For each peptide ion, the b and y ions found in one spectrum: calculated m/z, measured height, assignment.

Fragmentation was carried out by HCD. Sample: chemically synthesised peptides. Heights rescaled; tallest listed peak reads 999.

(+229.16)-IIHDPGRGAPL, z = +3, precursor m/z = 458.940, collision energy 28
132.102 / 30 y1
229.155 / 150 y2
297.202 / 460 b3^2+
334.198 / 220 y7^2+
343.254 / 80 b1
354.716 / 999 b4^2+
391.711 / 20 y8^2+
456.338 / 460 b2
460.241 / 30 y9^2+
538.314 / 10 b8^2+
570.336 / 40 y6
573.833 / 230 b9^2+
593.397 / 40 b3
667.389 / 749 y7
708.424 / 130 b4
782.416 / 80 y8

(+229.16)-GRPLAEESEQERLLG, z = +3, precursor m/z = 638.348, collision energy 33
189.123 / 266 y2
222.150 / 306 b2^2+
302.207 / 27 y3
327.218 / 107 b4^2+
362.737 / 173 b5^2+
427.258 / 666 b6^2+
443.293 / 93 b2
458.309 / 400 y4
491.780 / 732 b7^2+
535.296 / 306 b8^2+
587.351 / 186 y5
599.817 / 986 b9^2+
663.846 / 999 b10^2+
715.410 / 466 y6
728.367 / 559 b11^2+
806.418 / 53 b12^2+
844.452 / 213 y7
931.484 / 586 y8
1060.527 / 293 y9
1189.570 / 186 y10
1198.627 / 53 b9
1260.607 / 93 y11

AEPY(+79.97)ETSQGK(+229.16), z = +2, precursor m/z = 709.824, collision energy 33
201.087 / 40 b2
376.276 / 50 y1
433.297 / 200 y2
561.356 / 90 y3
609.784 / 999 y8^2+
648.388 / 140 y4
749.435 / 120 y5
878.478 / 90 y6
1121.508 / 40 y7
1218.561 / 40 y8

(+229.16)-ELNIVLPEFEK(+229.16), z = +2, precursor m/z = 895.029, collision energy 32
359.213 / 233 b1
376.276 / 200 y1
472.297 / 166 b2
505.318 / 67 y2
586.340 / 366 b3
652.387 / 166 y3
699.424 / 433 b4
781.429 / 33 y4
798.492 / 633 b5
878.482 / 999 y5
911.576 / 633 b6
991.566 / 366 y6
1090.635 / 266 y7
1137.672 / 33 b8
1203.719 / 67 y8
1317.762 / 100 y9
1413.783 / 33 b10
1430.846 / 67 y10

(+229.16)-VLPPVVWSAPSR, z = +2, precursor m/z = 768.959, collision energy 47
175.119 / 170 y1
262.151 / 10 y2
329.239 / 999 b1
359.204 / 140 y3
430.241 / 80 y4
442.323 / 400 b2
517.273 / 70 y5
539.375 / 30 b3
703.352 / 60 y6
735.497 / 60 b5
802.421 / 40 y7
834.565 / 20 b6
901.489 / 20 y8
998.542 / 60 y9
1095.595 / 110 y10
1208.679 / 20 y11